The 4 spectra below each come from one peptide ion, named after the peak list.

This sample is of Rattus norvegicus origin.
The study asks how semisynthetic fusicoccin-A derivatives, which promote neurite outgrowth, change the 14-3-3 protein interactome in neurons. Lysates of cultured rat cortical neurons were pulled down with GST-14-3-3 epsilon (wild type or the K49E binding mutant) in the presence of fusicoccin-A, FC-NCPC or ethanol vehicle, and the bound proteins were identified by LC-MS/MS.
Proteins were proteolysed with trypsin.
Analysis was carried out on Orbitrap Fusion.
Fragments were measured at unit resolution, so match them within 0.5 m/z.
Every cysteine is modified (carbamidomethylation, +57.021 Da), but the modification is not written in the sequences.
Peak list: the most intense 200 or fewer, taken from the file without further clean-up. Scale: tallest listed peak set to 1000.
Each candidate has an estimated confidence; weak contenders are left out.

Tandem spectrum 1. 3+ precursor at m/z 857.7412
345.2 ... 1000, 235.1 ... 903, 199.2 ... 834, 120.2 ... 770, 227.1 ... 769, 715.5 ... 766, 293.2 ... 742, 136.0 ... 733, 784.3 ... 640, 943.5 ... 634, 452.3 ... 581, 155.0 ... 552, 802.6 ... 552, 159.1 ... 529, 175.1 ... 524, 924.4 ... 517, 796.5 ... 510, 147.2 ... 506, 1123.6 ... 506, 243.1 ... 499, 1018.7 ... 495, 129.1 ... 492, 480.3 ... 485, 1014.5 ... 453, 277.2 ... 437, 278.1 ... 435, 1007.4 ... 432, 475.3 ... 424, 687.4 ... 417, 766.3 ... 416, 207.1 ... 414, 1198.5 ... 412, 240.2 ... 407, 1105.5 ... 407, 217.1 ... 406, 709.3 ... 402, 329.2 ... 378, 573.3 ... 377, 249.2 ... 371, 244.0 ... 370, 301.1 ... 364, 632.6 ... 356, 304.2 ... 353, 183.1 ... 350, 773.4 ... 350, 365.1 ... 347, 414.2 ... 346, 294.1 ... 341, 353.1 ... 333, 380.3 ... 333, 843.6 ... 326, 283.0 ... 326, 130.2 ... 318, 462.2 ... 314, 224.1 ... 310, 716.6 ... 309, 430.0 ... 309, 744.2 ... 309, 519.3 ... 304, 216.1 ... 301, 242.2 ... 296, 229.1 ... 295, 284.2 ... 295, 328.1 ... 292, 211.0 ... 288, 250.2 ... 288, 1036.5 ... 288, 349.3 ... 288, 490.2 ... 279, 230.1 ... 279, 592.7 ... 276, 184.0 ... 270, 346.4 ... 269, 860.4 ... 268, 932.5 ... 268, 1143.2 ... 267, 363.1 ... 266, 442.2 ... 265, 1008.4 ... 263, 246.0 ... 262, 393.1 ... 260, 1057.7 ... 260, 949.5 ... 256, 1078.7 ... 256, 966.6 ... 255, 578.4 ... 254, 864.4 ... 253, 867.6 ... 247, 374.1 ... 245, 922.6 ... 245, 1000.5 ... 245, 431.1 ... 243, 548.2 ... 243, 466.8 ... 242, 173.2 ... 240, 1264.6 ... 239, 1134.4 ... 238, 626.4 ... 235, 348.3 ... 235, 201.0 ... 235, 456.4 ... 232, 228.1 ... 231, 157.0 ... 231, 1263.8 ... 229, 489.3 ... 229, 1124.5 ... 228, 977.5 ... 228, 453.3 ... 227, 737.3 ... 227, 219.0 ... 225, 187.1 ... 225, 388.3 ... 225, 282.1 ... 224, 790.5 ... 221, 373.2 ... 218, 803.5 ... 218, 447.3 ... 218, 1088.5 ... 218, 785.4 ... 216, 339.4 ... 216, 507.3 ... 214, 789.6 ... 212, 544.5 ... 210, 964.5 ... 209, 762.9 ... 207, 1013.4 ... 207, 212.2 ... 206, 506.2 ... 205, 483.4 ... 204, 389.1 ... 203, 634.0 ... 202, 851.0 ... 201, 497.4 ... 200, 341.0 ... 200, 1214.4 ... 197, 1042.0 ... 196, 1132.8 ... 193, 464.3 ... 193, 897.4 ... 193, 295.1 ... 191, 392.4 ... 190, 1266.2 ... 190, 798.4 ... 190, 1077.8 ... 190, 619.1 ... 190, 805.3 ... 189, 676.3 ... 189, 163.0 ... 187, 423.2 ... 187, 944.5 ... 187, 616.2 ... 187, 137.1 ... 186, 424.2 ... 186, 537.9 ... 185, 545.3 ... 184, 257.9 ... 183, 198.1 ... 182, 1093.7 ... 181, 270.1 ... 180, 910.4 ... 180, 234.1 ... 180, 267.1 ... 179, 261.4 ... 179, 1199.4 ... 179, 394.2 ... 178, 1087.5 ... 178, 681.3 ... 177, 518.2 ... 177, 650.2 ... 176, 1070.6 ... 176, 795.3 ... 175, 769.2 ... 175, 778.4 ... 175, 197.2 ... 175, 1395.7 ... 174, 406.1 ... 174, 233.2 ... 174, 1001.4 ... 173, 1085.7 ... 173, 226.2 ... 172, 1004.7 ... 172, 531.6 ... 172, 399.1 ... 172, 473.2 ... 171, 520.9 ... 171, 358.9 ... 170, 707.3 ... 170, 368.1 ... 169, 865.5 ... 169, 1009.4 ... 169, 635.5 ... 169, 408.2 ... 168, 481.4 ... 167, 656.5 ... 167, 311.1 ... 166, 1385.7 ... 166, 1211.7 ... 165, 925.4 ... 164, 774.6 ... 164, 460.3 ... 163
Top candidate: HPQPLAASFSSPGSSLFSSFSSAM(+15.99)K
How sure: 0.99
Mods: oxidation on M24
Formula: C114H171N29O37S
Calculated mass: 2570.2111 Da
Protein match: Synapsin-3 (Syn3, O70441)
Protein positions: 44-68
Order not shown by the fragments: H1-P4, P12-L16, F20-S21, S22-M24
Peak annotations: 345.2 is b3-18, 120.2 is imm(F), 715.5 is b7, 943.5 is b19^2, 452.3 is y4, 802.6 is b8, 147.2 is y1, 1123.6 is b11, 129.1 is y1-18, 1007.4 is y9, 475.3 is b9^2, 207.1 is a2, 573.3 is b5, 773.4 is y7, 716.6 is b7 M+1, 1036.5 is b10, 860.4 is y8, 932.5 is b9-17, 1008.4 is y9 M+1, 949.5 is b9, 626.4 is b6-18, 348.3 is y3-17, 1124.5 is b11 M+1, 453.3 is y4 M+1, 803.5 is b8 M+1, 964.5 is y19^2, 460.3 is b4

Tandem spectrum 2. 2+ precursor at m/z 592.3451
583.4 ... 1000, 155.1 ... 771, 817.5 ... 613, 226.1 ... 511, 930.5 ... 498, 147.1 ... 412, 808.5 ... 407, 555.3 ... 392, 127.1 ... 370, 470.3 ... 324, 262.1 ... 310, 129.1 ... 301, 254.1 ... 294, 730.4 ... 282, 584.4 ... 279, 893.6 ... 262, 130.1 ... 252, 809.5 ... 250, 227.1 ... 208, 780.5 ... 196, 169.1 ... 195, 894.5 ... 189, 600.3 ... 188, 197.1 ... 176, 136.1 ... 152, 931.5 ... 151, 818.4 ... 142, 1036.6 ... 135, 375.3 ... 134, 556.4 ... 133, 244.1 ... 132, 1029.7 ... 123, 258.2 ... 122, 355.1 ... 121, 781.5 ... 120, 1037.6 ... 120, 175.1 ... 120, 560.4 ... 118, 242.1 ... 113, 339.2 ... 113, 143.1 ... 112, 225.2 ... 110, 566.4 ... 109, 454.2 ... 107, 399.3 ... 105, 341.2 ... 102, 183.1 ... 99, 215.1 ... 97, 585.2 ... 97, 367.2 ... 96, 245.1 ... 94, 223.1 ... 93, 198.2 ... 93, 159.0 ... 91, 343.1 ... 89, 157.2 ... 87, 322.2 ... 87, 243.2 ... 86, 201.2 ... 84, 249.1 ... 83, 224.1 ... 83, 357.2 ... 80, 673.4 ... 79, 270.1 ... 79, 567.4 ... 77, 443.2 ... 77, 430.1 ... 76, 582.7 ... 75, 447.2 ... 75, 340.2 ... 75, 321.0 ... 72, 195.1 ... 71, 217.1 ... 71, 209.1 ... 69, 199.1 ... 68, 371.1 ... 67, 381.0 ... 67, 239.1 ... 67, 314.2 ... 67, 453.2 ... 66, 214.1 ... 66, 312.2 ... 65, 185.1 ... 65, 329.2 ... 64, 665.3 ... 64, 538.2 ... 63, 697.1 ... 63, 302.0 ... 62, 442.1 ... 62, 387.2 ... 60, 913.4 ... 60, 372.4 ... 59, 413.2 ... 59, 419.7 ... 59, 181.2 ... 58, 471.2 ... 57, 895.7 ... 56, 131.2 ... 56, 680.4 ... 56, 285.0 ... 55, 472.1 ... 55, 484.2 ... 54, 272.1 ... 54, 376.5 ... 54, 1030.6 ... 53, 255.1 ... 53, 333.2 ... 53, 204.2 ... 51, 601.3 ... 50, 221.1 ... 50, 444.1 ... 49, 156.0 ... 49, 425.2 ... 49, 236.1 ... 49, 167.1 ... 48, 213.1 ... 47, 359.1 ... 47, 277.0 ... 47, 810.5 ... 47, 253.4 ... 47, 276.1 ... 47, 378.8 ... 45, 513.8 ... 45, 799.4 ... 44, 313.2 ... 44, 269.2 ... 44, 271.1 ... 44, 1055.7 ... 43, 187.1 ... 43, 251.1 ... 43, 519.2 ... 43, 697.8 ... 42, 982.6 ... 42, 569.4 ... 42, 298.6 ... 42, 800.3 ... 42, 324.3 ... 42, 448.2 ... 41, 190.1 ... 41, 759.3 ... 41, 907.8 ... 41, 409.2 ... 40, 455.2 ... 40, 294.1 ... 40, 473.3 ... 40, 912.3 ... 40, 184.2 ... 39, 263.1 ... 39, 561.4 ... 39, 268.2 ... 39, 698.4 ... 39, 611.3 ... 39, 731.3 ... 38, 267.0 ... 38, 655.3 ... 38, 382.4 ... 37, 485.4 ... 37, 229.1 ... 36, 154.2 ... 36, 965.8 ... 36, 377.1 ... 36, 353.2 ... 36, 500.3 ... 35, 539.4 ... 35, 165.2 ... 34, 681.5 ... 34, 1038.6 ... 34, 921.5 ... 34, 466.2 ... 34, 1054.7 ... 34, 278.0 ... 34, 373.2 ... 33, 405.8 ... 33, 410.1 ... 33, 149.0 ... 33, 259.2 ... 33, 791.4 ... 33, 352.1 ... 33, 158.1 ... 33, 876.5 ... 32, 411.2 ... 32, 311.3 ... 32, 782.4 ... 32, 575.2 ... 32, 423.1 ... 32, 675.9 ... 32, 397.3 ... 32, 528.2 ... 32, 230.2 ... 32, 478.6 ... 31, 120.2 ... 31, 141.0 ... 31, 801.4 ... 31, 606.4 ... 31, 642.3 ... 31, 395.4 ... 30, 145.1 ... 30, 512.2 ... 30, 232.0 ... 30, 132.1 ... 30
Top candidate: GPVLSGLLTGNR
How sure: 0.98
Mods: none
Formula: C51H90N16O16
Calculated mass: 1182.6721 Da
Protein match: non-specific serine/threonine protein kinase (Mast2, A0A8I5ZMP0)
Protein positions: 1617-1628
Order not shown by the fragments: G1-P2, T9-N11
Peak annotations: 583.4 is p-18^2, 155.1 is b2, 817.5 is y8, 226.1 is a3, 930.5 is y9, 127.1 is a2, 254.1 is b3, 730.4 is y7, 931.5 is y9 M+1, 818.4 is y8 M+1, 1029.7 is y10, 175.1 is y1, 560.4 is y5, 339.2 is a4, 454.2 is b5, 367.2 is b4, 157.2 is y1-18, 673.4 is y6, 447.2 is y4, 1030.6 is y10 M+1, 799.4 is y8-18, 455.2 is b5 M+1, 561.4 is y5 M+1, 731.3 is y7 M+1, 606.4 is b7-18

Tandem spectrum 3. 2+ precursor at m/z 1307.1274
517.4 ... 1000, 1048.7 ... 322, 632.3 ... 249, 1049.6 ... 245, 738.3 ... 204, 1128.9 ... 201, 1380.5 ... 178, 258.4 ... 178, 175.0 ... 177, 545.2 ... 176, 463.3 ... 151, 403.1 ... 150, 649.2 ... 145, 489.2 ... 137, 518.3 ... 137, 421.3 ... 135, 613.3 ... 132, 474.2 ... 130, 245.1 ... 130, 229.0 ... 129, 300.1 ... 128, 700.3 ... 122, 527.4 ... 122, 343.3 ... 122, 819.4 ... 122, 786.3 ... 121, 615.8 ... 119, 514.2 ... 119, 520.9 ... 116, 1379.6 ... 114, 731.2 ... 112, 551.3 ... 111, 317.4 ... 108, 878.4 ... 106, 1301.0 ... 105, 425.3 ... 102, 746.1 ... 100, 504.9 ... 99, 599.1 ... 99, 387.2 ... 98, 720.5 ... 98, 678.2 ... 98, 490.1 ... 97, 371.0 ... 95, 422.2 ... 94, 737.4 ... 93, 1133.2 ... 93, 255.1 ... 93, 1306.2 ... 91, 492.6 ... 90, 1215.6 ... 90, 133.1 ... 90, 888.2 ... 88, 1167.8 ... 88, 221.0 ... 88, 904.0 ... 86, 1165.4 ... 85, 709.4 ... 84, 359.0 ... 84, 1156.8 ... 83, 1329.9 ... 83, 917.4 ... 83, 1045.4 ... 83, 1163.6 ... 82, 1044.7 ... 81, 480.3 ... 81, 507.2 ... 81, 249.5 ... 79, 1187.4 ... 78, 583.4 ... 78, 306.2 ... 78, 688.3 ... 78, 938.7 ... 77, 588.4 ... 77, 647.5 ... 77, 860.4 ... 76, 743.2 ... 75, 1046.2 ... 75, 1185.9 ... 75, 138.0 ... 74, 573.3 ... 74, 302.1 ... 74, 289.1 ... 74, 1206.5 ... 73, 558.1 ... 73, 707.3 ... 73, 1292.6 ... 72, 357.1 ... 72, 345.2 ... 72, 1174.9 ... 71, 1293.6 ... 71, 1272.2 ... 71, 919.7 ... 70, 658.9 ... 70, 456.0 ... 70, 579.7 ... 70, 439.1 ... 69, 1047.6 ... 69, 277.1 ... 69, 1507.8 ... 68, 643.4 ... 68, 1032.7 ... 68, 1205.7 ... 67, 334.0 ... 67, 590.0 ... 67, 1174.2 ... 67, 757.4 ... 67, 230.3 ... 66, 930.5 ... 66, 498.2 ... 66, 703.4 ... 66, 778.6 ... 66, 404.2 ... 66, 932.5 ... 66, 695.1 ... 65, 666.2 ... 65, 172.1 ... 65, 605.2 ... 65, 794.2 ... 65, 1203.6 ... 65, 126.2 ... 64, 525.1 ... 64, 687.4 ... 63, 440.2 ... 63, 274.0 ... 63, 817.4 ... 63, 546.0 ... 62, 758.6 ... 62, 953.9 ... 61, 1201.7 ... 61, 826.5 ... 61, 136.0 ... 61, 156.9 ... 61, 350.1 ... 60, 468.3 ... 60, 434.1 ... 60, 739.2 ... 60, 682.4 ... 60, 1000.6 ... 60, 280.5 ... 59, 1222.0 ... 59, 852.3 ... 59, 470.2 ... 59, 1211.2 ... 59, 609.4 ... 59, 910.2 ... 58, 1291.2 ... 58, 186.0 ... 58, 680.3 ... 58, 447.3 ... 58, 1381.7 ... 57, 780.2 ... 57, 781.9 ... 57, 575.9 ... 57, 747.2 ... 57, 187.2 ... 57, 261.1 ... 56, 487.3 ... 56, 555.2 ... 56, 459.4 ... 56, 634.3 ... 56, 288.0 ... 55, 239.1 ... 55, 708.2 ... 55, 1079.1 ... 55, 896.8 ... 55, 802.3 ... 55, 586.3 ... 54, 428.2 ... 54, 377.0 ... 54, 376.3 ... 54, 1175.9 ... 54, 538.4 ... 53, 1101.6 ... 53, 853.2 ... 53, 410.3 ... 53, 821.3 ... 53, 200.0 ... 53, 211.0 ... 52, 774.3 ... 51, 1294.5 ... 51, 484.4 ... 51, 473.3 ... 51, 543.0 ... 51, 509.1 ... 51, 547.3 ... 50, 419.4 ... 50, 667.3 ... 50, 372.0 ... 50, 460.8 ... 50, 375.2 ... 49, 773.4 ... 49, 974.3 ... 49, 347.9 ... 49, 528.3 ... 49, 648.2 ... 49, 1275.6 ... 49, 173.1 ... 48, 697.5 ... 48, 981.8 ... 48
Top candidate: YGISSLDAAVEGASEDMSVVDAASLR
How sure: 0.90
Mods: none
Formula: C109H177N29O43S
Calculated mass: 2612.2276 Da
Order not shown by the fragments: Y1-G2, I3-S4, S5-A8, V10-E11, G12-A13, E15-D16, S18-V19, S24-L25
Peak annotations: 517.4 is y5, 1048.7 is y10, 632.3 is y6, 1049.6 is y10 M+1, 175.0 is y1, 518.3 is y5 M+1, 421.3 is b4, 1379.6 is y13, 731.2 is y7, 878.4 is b9, 221.0 is b2, 904.0 is y18^2, 917.4 is y9, 1163.6 is y11 or b12, 480.3 is a5, 306.2 is a3, 860.4 is b9-18, 1292.6 is y12, 1293.6 is y12 M+1, 1507.8 is y15, 375.2 is y3

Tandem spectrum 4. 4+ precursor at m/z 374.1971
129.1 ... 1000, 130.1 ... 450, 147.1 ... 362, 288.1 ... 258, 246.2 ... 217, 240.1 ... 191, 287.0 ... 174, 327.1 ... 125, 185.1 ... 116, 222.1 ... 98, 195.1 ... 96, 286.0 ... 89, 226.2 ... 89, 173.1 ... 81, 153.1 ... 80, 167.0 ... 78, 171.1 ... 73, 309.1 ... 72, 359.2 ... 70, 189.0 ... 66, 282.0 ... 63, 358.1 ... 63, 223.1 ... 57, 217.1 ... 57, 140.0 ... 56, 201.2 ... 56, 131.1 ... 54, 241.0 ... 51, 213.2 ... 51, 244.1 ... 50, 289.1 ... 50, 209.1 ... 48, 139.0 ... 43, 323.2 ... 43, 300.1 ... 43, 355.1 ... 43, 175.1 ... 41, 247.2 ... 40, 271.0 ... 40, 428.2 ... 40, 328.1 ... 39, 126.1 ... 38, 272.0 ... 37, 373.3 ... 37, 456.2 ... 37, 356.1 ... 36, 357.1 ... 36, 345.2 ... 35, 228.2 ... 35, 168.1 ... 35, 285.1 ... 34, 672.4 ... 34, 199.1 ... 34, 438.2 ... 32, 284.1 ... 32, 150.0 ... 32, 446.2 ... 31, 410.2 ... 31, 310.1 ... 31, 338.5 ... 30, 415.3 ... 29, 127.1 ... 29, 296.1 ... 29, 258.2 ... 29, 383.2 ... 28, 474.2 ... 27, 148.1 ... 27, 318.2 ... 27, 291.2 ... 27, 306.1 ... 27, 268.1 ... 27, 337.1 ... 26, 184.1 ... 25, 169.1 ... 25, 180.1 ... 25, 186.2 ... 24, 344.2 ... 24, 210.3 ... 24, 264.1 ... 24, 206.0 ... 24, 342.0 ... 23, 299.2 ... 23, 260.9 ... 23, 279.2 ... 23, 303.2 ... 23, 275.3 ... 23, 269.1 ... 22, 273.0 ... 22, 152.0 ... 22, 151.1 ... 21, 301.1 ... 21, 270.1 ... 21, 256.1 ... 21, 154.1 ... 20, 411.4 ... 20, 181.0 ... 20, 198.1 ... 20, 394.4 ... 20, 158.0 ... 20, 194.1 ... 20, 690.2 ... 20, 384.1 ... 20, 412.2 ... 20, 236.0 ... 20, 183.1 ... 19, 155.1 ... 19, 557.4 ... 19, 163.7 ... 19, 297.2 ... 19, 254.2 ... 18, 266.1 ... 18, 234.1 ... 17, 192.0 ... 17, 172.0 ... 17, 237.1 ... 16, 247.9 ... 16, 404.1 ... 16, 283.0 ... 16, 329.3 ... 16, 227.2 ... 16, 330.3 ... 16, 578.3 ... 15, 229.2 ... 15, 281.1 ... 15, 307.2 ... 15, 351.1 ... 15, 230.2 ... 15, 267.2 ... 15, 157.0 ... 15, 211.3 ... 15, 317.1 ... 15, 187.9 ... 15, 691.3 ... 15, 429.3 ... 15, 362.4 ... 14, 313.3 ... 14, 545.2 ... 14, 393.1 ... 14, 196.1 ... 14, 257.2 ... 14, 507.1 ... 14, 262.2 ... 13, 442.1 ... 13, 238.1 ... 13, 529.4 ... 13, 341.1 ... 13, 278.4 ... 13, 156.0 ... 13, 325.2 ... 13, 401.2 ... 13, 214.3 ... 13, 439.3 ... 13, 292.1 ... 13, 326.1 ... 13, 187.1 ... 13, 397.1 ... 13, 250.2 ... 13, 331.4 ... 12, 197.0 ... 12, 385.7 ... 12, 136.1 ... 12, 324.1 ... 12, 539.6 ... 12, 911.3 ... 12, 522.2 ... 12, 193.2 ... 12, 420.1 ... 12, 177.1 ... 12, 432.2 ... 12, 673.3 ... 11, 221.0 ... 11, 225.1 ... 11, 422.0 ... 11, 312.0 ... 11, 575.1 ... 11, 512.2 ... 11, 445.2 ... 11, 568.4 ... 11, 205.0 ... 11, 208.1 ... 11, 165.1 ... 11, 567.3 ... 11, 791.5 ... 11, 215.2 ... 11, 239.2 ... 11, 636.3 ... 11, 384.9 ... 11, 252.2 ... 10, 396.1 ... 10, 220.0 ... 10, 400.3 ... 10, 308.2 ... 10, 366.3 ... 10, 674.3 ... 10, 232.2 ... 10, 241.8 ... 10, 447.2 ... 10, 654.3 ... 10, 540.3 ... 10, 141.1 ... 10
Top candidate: EKSETDKETSLVK
How sure: 0.99
Mods: none
Formula: C62H108N16O26
Calculated mass: 1492.7621 Da
Order not shown by the fragments: E1-K2, E4-T5, D6-S10
Peak annotations: 129.1 is y1-18, 147.1 is y1, 288.1 is b5^2, 246.2 is y2, 240.1 is b2-18, 327.1 is b3-18, 173.1 is b3^2, 359.2 is y3, 345.2 is b3, 258.2 is b2